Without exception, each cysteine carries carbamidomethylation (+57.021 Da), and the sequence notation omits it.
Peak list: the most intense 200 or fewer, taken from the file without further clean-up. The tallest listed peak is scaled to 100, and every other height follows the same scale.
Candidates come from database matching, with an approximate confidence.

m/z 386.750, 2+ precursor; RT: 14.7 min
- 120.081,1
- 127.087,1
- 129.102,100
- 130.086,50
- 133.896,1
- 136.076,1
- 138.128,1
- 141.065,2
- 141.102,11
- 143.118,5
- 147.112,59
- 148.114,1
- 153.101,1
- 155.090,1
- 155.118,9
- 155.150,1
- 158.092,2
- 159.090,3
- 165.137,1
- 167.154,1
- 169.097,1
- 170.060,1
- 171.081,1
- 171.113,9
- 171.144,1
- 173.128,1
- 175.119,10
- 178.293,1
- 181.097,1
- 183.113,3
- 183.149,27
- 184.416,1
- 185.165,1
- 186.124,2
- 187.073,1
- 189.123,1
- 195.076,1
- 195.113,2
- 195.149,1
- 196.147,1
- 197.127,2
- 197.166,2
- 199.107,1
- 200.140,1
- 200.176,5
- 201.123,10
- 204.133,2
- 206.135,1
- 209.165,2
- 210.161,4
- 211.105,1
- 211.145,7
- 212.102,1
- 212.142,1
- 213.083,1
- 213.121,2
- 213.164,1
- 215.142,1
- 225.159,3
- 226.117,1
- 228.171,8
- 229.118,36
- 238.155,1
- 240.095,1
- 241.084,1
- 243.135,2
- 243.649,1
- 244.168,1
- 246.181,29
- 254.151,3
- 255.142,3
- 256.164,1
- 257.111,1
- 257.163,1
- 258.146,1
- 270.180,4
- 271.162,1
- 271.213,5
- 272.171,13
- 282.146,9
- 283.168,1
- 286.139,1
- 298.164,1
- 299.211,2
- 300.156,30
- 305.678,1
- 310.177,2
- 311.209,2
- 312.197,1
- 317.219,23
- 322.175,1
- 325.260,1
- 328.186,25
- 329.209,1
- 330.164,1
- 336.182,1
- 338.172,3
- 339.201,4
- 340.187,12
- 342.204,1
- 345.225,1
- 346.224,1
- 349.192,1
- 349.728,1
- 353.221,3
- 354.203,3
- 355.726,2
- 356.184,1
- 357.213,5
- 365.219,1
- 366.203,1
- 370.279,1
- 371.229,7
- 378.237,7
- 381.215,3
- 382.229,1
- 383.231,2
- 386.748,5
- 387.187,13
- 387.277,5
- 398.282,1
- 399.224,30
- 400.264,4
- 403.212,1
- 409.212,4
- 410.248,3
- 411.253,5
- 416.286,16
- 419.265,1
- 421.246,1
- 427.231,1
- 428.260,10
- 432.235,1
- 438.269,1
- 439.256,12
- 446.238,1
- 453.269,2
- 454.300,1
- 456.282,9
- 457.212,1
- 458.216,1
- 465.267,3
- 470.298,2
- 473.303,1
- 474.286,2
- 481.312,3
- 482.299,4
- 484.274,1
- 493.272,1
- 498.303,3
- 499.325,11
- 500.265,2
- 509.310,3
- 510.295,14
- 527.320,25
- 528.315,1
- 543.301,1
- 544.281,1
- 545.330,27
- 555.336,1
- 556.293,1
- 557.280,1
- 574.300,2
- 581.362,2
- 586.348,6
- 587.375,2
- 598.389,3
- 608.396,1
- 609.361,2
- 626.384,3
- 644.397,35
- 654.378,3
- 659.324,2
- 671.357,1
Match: KVEVAVK (99%)
PTMs: none; Calculated monoisotopic mass: 771.4854 Da; Explained intensity: 69%; Organism: Mus musculus; Neutral mass: 771.485 Da; Residues the ladder does not order: none
Interpreted peaks:
y1-H2O 129.102
y1-NH3 130.086
VA-CO internal 143.118
y1 147.112
y1 13C 148.114
VA internal 171.113
a2 200.176
VE-CO internal 201.123
b2-H2O 210.161
b2-NH3 211.145
b2 228.171
VE internal 229.118
y2 246.181
VAV internal 270.180
EVA-H2O internal 282.146
EVA internal 300.156
VEV-H2O internal 310.177
y3 317.219
VEV internal 328.186
b3-H2O 339.201
b3-NH3 340.187
b3 357.213
precursor-NH3++ 378.237
precursor++ 386.748
VEVA internal 399.224
y4 416.286
b4-H2O 438.269
b4-NH3 439.256
b4 456.282
a5 499.325
b5-H2O 509.310
b5-NH3 510.295
b5 527.320
y5 545.330
a6 598.389
b6-NH3 609.361
b6 626.384
y6 644.397

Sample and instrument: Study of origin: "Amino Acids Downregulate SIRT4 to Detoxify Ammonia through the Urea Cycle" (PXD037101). Organism: Mus musculus. Recorded for this sample: material: liver; extract: carbamyl-lysine peptide immunoenrichment. Digestion of the proteins employed trypsin. MS/MS on Orbitrap Fusion Lumos, fragmentation by HCD.